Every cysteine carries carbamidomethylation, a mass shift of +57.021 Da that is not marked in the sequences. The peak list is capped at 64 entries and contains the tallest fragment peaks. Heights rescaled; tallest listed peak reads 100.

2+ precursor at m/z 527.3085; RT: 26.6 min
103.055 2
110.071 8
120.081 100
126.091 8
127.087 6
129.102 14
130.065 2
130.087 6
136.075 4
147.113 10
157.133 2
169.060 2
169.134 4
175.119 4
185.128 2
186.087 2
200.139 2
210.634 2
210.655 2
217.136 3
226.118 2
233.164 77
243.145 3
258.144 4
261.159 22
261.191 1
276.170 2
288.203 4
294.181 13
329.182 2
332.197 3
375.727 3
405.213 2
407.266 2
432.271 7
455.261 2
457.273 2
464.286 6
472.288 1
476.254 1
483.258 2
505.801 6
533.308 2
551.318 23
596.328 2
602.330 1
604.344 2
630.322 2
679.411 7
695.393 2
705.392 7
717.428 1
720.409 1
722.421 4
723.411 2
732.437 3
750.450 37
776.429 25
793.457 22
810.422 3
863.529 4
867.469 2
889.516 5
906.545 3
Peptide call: FLAK[+43.0058]SGLFK, probability 90%
Modifications: carbamylation on K4
Molecular formula: C51H80N12O12
Precursor error: +0.6 ppm
Intensity explained: 70%
Cleavages seen: 8 of 8
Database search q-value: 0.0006
From protein: Acyltransferase (SCO5558, Q9ZBS1)
Taxon: Streptomyces coelicolor
Observed mass: 1052.602 Da
Peaks accounted for: 147.11 -> y1, 294.18 -> y2, 407.27 -> y3, 464.29 -> y4, 551.32 -> y5, 722.42 -> y6, 793.46 -> y7, 906.55 -> y8, 261.16 -> b2, 332.20 -> b3, 129.10 -> y1-H2O, 130.09 -> y1-NH3, 276.17 -> y2-H2O, 533.31 -> y5-H2O, 705.39 -> y6-NH3, 776.43 -> y7-NH3, 889.52 -> y8-NH3, 630.32 -> b6-NH3, 233.16 -> a2, 157.13 -> internal-LA-CO, 185.13 -> internal-LA, 243.15 -> internal-AK[+43.0058], 258.14 -> internal-SGL, 405.21 -> internal-SGLF, 120.08 -> immonium F

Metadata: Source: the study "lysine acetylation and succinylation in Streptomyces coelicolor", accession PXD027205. The sample was prepared from Streptomyces coelicolor. The study maps lysine acetylation and succinylation in Streptomyces coelicolor and tests how deleting the sirtuin-type deacylases CobB1 and CobB2 changes them. Wild type was profiled for the acetylome, and wild type, ∆SccobB1 and ∆SccobB2 were quantified in three biological replicates after antibody enrichment of acetylated or succinylated peptides. Mycelium from TSB with 50 mM glucose was lysed in urea buffer with deacetylase inhibitors, TCA-precipitated and trypsin-digested. Acetyl- or succinyl-lysine peptides were enriched with antibody beads and run by nanoLC-MS/MS, data-dependent top 20, on a Q Exactive Orbitrap. Recorded for this sample: strain: M145; material: mycelium cells; medium: TSB with 50 mM glucose; time: log phase, 2 days. Protease used: trypsin. The fragmentation method was HCD, and the measurements were made on Q Exactive HF-X.